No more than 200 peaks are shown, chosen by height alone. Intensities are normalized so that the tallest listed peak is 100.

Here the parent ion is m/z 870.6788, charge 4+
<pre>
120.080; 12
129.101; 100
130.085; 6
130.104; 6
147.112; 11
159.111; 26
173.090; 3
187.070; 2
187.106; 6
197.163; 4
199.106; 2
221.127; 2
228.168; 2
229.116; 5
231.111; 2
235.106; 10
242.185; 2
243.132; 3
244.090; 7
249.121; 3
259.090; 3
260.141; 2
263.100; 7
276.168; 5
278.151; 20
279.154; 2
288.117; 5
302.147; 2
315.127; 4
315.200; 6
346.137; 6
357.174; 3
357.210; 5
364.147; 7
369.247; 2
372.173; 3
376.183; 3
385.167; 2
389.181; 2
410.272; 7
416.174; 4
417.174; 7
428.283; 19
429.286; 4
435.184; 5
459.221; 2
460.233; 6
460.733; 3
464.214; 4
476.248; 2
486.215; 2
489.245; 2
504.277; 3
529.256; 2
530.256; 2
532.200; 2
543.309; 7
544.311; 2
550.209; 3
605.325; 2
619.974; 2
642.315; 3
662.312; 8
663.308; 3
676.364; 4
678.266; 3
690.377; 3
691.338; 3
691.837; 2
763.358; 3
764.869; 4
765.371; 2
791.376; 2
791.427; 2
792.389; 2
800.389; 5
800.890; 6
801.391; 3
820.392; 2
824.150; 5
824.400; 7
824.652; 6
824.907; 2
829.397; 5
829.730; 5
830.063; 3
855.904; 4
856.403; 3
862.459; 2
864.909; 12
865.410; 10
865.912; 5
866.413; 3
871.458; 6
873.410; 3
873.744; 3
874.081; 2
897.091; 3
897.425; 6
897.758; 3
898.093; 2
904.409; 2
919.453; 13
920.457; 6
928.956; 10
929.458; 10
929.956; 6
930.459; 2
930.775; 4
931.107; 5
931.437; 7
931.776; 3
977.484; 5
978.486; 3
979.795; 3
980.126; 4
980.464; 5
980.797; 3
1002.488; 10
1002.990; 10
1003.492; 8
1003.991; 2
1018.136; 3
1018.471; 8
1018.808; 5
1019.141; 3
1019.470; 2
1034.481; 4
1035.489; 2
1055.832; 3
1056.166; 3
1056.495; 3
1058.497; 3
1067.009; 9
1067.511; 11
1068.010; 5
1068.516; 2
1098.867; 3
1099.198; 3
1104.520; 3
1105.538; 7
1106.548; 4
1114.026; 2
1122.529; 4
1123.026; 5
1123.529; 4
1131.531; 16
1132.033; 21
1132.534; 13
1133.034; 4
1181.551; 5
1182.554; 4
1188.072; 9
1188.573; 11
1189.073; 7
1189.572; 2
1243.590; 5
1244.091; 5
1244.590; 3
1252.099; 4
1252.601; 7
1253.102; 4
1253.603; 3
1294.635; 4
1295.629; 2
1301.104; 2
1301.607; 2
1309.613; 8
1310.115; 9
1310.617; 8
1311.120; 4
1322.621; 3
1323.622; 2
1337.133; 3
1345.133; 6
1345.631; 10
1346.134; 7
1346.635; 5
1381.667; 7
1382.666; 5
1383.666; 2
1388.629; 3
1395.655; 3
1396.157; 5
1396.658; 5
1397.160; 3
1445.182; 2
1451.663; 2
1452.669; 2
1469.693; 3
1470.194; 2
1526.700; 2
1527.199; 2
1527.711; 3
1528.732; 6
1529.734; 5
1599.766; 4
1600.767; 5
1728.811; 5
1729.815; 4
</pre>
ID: SVKIDFTADQIEEFKEAFSLFDRTPTGEMK
Chance of being right: 0.99
Formula: C156H239N37O51S; Error: -3.0 ppm; Intensity explained: 90%; Measured neutral mass: 3478.686 Da; Residues whose order the peaks leave open: S1-V2, P25-T26, G27-E28
Peak labels: 120.080: imm. F | 129.101: y1-18 | 130.085: y1-17 | 130.104: y1-18 M+1 | 147.112: y1 | 159.111: a2 | 173.090: internal-TA | 187.070: internal-AD | 187.106: b2 | 199.106: internal-TP | 221.127: internal-FT-28 | 228.168: internal-VK | 229.116: internal-ID | 231.111: internal-FT-18 | 235.106: internal-FS | 242.185: internal-KI | 243.132: internal-IE | 244.090: internal-DQ | 249.121: internal-FT | 259.090: internal-EE | 260.141: y2-18 | 263.100: internal-DF | 276.168: internal-FK | 278.151: y2 | 279.154: y2 M+1 | 288.117: internal-TAD | 315.127: internal-ADQ | 315.200: b3 | 346.137: internal-DFT-18 | 357.174: internal-DQI | 357.210: internal-KID | 364.147: internal-DFT | 372.173: internal-IEE | 376.183: internal-IDF | 385.167: internal-PTGE | 389.181: y3-18 | 410.272: b4-18 | 416.174: internal-TADQ | 428.283: b4 | 429.286: b4 M+1 | 435.184: internal-DFTA | 460.233: y8^2 | 460.733: y8^2 M+1 | 464.214: y4 | 476.248: internal-FKEA | 486.215: internal-DQIE | 489.245: b9^2 | 504.277: internal-KIDF | 543.309: b5 | 544.311: b5 M+1 | 662.312: y6 | 690.377: b6 | 691.338: y12^2 | 691.837: y12^2 M+1 | 763.358: y7 | 764.869: y13^2 | 765.371: y13^2 M+1 | 791.376: y14-18^2 | 791.427: b7 | 792.389: y20^3 | 800.389: y14^2 | 800.890: y14^2 M+1 | 801.391: y14^2 M+2 | 824.150: y28^4 | 824.400: y28^4 M+1 | 824.652: y28^4 M+2 | 824.907: y28^4 M+3 | 855.904: y15-18^2 | 856.403: y15-18^2 M+1 | 862.459: b8 | 864.909: y15^2 | 865.410: y15^2 M+1 | 865.912: y15^2 M+2 | 866.413: y15^2 M+3 | 873.410: y22^3 | 873.744: y22^3 M+1 | 874.081: y22^3 M+2 | 897.091: y23^3 | 897.425: y23^3 M+1 | 897.758: y23^3 M+2 | 898.093: y23^3 M+3 | 919.453: y8 | 920.457: y8 M+1 | 928.956: y16^2 | 929.458: y16^2 M+1 | 929.956: y16^2 M+2 | 930.459: y16^2 M+3 | 930.775: y24^3 | 931.107: y24^3 M+1 | 931.437: y24^3 M+2 | 931.776: y24^3 M+3 | 977.484: b9 | 978.486: b9 M+1 | 979.795: y25^3 | 980.126: y25^3 M+1 | 980.464: y25^3 M+2 | 980.797: y25^3 M+3 | 1002.488: y17^2 | 1002.990: y17^2 M+1 | 1003.492: y17^2 M+2 | 1003.991: y17^2 M+3 | 1018.136: y26^3 | 1018.471: y26^3 M+1 | 1018.808: y26^3 M+2 | 1019.141: y26^3 M+3 | 1034.481: y9 | 1035.489: y9 M+1 | 1055.832: y27^3 | 1056.166: y27^3 M+1 | 1056.495: y27^3 M+2 | 1058.497: y18-17^2 | 1067.009: y18^2 | 1067.511: y18^2 M+1 | 1068.010: y18^2 M+2 | 1068.516: y18^2 M+3 | 1105.538: b10 | 1106.548: b10 M+1 | 1122.529: y19-18^2 | 1123.026: y19-17^2 | 1123.529: y19-17^2 M+1 | 1131.531: y19^2 | 1132.033: y19^2 M+1 | 1132.534: y19^2 M+2 | 1133.034: y19^2 M+3 | 1181.551: y10 | 1182.554: y10 M+1 | 1188.072: y20^2 | 1188.573: y20^2 M+1 | 1189.073: y20^2 M+2 | 1189.572: y20^2 M+3 | 1243.590: y21-17^2 | 1244.091: y21-17^2 M+1 | 1244.590: y21-17^2 M+2 | 1252.099: y21^2 | 1252.601: y21^2 M+1 | 1253.102: y21^2 M+2 | 1253.603: y21^2 M+3 | 1294.635: y11 | 1295.629: y11 M+1 | 1301.104: y22-17^2 | 1301.607: y22-17^2 M+1 | 1309.613: y22^2 | 1310.115: y22^2 M+1 | 1310.617: y22^2 M+2 | 1311.120: y22^2 M+3 | 1345.133: y23^2 | 1345.631: y23^2 M+1 | 1346.134: y23^2 M+2 | 1346.635: y23^2 M+3 | 1381.667: y12 | 1382.666: y12 M+1 | 1383.666: y12 M+2 | 1395.655: y24^2 | 1396.157: y24^2 M+1 | 1396.658: y24^2 M+2 | 1397.160: y24^2 M+3 | 1526.700: y26^2 | 1527.199: y26^2 M+1 | 1527.711: y26^2 M+2 | 1528.732: y13 | 1529.734: y13 M+1 | 1599.766: y14 | 1600.767: y14 M+1 | 1728.811: y15 | 1729.815: y15 M+1

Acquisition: Source organism: Homo sapiens. Sample conditions: clinical group: histologically normal; time: fetal; material: heart; extract: basic reversed-phase peptide fractionation; method: basic reversed-phase fractionation, LTQ Orbitrap Elite; fraction: 21. Enzyme: trypsin. Which fragmentation method? HCD.